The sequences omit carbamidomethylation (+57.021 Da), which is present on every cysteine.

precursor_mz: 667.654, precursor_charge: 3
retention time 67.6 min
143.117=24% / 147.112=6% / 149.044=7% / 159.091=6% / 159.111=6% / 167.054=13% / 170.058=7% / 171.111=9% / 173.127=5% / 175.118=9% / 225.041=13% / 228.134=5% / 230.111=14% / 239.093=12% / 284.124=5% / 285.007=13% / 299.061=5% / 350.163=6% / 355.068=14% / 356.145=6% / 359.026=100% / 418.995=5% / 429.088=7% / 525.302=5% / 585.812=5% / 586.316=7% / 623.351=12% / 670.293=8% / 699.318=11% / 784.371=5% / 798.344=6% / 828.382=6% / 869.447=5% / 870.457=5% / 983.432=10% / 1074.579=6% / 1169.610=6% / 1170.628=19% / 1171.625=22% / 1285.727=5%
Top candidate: KWWPADLYLEGSDQHR
Conf.: 0.60
Could also be: n/a
Neutral mass: 1999.940 Da
Marked peaks:
699.32 → y6
175.12 → y1
159.09 → imm W
350.16 → y6(2+)
784.37 → b6

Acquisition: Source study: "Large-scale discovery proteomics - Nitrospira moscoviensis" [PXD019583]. Species of origin: Nitrospira moscoviensis. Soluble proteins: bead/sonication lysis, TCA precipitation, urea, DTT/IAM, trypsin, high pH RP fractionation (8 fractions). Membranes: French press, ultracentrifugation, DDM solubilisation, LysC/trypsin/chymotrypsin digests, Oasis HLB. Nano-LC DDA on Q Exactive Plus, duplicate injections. Conditions of this sample: run type: fraction series; strain: M-1; genome: NZ_CP011801.1; material: cells; medium: NOB mineral salts medium with nitrite; setting: membrane bioreactor, steady state; extract: soluble protein fraction, high pH reversed-phase fractionated; fraction: high pH fraction 8. Proteolytic enzyme: trypsin.